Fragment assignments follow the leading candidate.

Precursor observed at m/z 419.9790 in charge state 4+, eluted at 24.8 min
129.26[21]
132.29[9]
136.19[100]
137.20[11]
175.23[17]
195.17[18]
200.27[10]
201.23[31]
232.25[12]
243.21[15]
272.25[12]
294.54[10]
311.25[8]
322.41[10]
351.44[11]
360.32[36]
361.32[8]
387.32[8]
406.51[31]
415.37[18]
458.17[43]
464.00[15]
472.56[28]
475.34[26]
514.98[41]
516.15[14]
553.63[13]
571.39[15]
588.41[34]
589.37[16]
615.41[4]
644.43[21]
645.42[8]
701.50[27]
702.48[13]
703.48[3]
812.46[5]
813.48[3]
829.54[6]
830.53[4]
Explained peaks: 175.23 -> y1 | 232.25 -> y2 | 360.32 -> y3 | 475.34 -> y4 | 588.41 -> y5 | 701.50 -> y6 | 351.44 -> y6^2 | 829.54 -> y7 | 415.37 -> y7^2 | 472.56 -> y8^2 | 200.27 -> b2 | 458.17 -> b4 | 571.39 -> b5 | 812.46 -> y7-NH3 | 406.51 -> y7-H2O^2 | 311.25 -> b3-H2O | 136.19 -> immonium Y | 361.32 -> y3+i | 589.37 -> y5+i | 702.48 -> y6+i | 813.48 -> y7-NH3+i
Top candidate: AKEEIYNQLLDKGR
Confidence: secure
Alternative assignments: none in contention
Modifications: none | Elemental formula: C73H121N21O24 | Calculated mass: 1675.8893 Da | Mass error: -1.5 ppm | Explained intensity: 64% | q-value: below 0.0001 | Protein match: Microtubule-actin cross-linking factor 1, isoforms 6/7 (Macf1, Q69ZZ9) | Protein positions: 2303-2316 | Measured neutral mass: 1675.887 Da

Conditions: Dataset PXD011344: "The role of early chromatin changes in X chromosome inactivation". The analysed material came from Mus musculus. Recorded for this sample: strain: TX1072 female embryonic stem cell line or derived clone; material: embryonic stem cell nuclear extract; extract: anti-FLAG immunoprecipitation, on-bead digest. Digestion of the proteins employed trypsin. Mass spectrometer Orbitrap Fusion, fragmentation HCD. Fragments were measured at unit resolution, so match them within 0.5 m/z.